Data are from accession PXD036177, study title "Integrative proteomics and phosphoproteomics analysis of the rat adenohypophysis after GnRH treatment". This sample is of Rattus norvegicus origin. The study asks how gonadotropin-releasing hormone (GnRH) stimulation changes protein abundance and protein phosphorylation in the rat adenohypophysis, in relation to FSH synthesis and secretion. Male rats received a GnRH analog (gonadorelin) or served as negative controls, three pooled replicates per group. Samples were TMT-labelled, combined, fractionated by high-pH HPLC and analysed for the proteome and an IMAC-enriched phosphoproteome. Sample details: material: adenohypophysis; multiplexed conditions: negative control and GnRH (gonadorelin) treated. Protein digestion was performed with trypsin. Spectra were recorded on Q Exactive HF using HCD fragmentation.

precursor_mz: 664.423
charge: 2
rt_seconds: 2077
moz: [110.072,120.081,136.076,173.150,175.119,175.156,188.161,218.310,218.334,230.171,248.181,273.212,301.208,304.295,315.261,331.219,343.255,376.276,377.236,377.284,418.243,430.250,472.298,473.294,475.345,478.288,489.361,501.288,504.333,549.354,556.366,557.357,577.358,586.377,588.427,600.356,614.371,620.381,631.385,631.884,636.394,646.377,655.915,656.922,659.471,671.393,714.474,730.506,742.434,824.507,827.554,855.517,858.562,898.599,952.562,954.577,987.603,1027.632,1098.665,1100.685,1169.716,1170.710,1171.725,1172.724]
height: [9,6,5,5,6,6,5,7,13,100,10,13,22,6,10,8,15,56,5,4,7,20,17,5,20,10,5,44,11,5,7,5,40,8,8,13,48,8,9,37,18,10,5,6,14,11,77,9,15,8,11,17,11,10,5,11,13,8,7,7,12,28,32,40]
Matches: {"(+229.16)-AEALPLQK(+229.16)": "99%"}
Monoisotopic mass: 1326.8277 Da
Matched intensity: 44%
Cleavages seen: 6 of 7
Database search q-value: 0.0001
Protein match: Integrin subunit alpha 6 (Itga6, A0ABK0LL92)
Location: 69-76
Taxon: Rattus norvegicus
Identified fragments:
| m/z | ion |
|---|---|
| 376.276 | y1 +K(+229.16) |
| 504.333 | y2 +Q |
| 714.474 | y4 +PL |
| 827.554 | y5 +L |
| 898.599 | y6 +A |
| 1027.632 | y7 +E |
| 301.208 | b1 +(+229.16)-A |
| 430.250 | b2 +E |
| 501.288 | b3 +A |
| 614.371 | b4 +L |
| 824.507 | b6 +PL |
| 952.562 | b7 +Q |
| 273.212 | a1 |
| 473.294 | a3 |
| 586.377 | a4 |
| 655.915 | parent-NH3 2+ |
| 230.171 | tag ion |